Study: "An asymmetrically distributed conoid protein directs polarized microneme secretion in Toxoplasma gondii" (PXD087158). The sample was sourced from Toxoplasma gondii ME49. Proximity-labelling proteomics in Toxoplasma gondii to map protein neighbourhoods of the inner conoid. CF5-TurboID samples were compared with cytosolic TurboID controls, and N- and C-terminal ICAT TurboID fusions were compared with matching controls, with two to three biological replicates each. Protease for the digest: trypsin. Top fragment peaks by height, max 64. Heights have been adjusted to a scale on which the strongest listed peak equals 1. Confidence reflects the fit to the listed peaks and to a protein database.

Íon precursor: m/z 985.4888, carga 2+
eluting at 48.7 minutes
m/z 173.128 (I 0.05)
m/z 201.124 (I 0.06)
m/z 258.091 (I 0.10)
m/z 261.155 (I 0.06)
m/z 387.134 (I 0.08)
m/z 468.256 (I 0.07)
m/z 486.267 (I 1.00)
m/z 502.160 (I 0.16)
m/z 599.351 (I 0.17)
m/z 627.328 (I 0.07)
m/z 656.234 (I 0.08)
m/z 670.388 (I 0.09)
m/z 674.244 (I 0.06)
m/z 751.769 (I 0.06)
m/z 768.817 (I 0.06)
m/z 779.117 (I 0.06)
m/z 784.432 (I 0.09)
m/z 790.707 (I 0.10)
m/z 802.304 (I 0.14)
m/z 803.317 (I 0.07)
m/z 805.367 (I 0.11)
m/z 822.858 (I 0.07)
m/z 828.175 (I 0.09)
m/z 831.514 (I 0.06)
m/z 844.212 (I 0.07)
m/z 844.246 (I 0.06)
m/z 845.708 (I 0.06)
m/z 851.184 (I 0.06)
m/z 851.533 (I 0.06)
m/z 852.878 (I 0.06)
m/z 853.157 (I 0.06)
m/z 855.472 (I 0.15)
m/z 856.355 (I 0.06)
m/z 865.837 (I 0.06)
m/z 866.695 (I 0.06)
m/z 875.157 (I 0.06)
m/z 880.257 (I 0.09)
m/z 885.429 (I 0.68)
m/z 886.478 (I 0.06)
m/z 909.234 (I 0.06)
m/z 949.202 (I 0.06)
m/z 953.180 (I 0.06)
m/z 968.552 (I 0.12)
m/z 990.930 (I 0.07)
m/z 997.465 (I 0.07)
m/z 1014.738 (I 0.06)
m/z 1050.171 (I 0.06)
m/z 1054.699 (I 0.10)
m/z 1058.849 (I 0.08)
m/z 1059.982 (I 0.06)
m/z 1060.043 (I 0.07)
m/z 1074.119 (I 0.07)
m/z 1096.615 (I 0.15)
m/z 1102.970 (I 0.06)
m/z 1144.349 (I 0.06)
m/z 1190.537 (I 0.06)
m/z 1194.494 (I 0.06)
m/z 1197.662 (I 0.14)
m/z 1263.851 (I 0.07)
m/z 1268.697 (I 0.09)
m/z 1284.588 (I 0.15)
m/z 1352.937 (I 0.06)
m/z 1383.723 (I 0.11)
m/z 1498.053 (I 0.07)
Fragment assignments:
  486.267 y4
  885.429 y16++
  599.351 y5
  502.160 int. PC(cam)ED
  1096.615 y10
  855.472 y8
  1197.662 y11
  968.552 y9
  1383.723 y13
  258.091 int. PC(cam)
  670.388 y6
  1268.697 y12
  784.432 y7
  387.134 int. PC(cam)E
  468.256 y4-H2O
  261.155 y2
  856.355 b8-H2O
  674.244 int. PC(cam)EDAT
  201.124 b2
  173.128 a2
Peptide call: TVPC(cam)EDATQLANALPQNK
Posterior probability: 99%
Theoretical neutral mass: 1968.9575 Da | Share of listed intensity explained: 53% | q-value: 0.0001 | From protein: Hydrolase, alpha/beta fold family protein (TGME49_267050, A0A125YZJ1) | Organism: Toxoplasma gondii | Residues whose order the peaks leave open: T1-V2, P3-E5, P15-Q16, N17-K18